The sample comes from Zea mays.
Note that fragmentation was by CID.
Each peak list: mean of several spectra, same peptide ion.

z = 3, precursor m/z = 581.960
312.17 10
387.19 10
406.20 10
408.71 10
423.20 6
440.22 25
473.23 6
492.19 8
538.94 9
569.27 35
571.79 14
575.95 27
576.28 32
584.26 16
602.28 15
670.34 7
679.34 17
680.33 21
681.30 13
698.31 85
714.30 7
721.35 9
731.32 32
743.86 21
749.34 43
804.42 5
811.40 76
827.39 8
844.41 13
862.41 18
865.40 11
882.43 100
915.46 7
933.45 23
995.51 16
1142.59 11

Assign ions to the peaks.
- y7, 882.43
- y5, 698.31
- y6, 811.40
- b6, 749.34
- y4, 569.27
- b6-H2O, 731.32
- precursor-NH3 3+, 576.28
- precursor-H2O 3+, 575.95
- b8, 933.45
- y12 2+, 743.86
- b7, 862.41
- y11 2+, 679.34
- b5-H2O, 584.26
- y8, 995.51
- y9 2+, 571.79
- b7-H2O, 844.41
- y9, 1142.59
- y7-NH3, 865.40
- b3, 387.19
- y2, 312.17
- y6 2+, 406.20
- a6, 721.35
- y13 3+, 538.94
- y11-H2O 2+, 670.34
- y3-NH3, 423.20
- KESQ internal, 473.23

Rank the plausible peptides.
EKESQFIAIEEQHR
How sure: near certain, 99%